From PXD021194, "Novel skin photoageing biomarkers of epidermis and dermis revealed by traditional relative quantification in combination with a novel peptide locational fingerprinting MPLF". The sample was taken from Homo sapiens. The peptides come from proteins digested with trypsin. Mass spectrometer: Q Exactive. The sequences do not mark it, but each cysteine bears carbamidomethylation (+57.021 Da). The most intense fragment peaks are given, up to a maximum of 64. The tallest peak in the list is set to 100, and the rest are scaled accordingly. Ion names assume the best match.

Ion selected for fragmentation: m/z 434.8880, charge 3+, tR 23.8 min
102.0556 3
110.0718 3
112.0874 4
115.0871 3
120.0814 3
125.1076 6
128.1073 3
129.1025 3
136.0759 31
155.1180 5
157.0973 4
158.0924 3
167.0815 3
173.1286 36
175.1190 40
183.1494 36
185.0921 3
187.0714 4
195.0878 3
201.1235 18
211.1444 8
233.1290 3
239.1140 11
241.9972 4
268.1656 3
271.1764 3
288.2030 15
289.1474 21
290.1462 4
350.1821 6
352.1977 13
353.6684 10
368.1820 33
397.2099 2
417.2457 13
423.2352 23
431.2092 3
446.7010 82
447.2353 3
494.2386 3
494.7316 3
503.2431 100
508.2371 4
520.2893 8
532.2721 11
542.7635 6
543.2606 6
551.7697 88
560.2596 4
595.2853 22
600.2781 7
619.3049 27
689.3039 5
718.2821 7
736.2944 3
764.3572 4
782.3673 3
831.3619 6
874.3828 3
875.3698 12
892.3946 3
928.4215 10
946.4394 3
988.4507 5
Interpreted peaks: 175.1190 y1+, 290.1462 y2+, 289.1474 y4++, 353.6684 y5++, 892.3946 y7+, 446.7010 y7++, 503.2431 y8++, 551.7697 y9++, 368.1820 y9+++, 595.2853 y10++, 201.1235 b2+, 158.0924 y1-NH3+, 560.2596 y4-NH3+, 689.3039 y5-NH3+, 874.3828 y7-H2O+, 875.3698 y7-NH3+, 988.4507 y8-NH3+, 494.2386 y8-H2O++, 494.7316 y8-NH3++, 542.7635 y9-H2O++, 543.2606 y9-NH3++, 173.1286 a2+, 157.0973 int. SP-CO, 167.0815 int. SP-H2O, 183.1494 int. PL-CO, 185.0921 int. SP, 187.0714 int. GE, 211.1444 int. PL, 268.1656 int. PLG, 397.2099 int. PLGE, 102.0556 imm(E), 112.0874 imm(R-NH3)
Proposed peptide: LSPLGEEMRDR
Conf.: very high
PTMs: none; Elemental formula: C53H91N17O19S; Precursor mass error: +1.8 ppm; Intensity explained: 70%; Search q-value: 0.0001; Protein match: Apolipoprotein A-I (APOA1, P02647); Protein's organism: Homo sapiens
Looks chimeric with: THLAPYSDELR [z=3] - 239.1140 b2+, 288.2030 y2+, 352.1977 b3+, 417.2457 y3+, 423.2352 b4+, 520.2893 b5+, 532.2721 y4+, 619.3049 y5+, 782.3673 y6+